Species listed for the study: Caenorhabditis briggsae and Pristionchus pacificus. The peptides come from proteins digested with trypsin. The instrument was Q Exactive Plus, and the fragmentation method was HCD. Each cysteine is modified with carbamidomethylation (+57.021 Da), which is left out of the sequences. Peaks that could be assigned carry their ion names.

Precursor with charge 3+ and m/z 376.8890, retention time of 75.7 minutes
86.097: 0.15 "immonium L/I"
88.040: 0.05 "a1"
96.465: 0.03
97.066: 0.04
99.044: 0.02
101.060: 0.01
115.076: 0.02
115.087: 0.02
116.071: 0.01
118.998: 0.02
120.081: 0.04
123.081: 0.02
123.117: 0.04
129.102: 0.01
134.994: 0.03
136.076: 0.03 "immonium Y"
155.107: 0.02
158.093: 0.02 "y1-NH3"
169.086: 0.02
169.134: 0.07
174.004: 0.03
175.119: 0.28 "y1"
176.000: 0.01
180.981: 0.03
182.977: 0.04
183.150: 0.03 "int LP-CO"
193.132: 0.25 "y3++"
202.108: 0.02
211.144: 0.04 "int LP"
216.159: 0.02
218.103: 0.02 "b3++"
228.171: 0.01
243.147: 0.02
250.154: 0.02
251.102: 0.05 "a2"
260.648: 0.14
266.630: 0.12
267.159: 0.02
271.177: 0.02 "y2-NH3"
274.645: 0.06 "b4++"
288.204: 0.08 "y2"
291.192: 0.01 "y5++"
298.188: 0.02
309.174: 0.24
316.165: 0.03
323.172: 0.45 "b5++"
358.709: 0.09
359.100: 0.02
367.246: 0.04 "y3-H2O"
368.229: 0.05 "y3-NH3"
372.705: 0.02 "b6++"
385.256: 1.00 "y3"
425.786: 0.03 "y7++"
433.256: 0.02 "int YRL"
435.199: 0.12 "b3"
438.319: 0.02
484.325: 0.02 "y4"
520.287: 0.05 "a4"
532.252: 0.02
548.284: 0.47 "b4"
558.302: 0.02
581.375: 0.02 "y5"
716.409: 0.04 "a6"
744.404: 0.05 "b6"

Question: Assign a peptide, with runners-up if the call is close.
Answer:
* DYRLPVPLR (99%)

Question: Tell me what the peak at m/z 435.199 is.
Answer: The ion b3 accounts for m/z 435.199: the first 3 residues (DYR), charge 1+.